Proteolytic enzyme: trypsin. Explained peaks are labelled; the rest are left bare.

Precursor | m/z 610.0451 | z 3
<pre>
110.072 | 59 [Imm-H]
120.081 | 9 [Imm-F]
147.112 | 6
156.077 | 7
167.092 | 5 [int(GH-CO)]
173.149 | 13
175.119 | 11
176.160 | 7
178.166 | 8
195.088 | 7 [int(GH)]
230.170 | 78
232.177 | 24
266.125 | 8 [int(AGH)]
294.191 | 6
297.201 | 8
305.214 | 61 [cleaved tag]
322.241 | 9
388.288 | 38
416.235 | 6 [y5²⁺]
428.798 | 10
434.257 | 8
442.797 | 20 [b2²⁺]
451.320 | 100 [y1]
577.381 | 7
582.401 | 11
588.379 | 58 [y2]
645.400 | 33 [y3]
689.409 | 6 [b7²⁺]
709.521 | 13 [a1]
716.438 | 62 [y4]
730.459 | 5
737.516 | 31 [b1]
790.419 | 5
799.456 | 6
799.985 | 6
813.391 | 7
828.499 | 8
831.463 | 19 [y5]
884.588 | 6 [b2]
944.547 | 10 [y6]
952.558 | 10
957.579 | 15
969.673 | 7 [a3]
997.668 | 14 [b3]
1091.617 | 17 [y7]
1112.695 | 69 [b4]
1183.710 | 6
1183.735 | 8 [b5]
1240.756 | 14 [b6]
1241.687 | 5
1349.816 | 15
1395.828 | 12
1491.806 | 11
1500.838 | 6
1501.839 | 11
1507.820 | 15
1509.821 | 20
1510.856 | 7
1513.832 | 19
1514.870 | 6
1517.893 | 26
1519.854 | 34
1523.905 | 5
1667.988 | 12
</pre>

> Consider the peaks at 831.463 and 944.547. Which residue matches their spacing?
The residue mass of leucine or isoleucine (L/I) is 113.084, which matches the gap of 113.084.

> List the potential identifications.
(+304.21)-K(+304.21)FLDAGHK(+304.21)
Certainty: 99%

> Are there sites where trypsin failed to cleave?
Yes: after K1 (1 in all).

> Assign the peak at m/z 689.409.
The ion at m/z 689.409 is b7²⁺, corresponding to the first 7 residues (KFLDAGH), charge 2+.

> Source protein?
Protein disulfide-isomerase A3 (PDIA3, P30101), residues 289 to 296.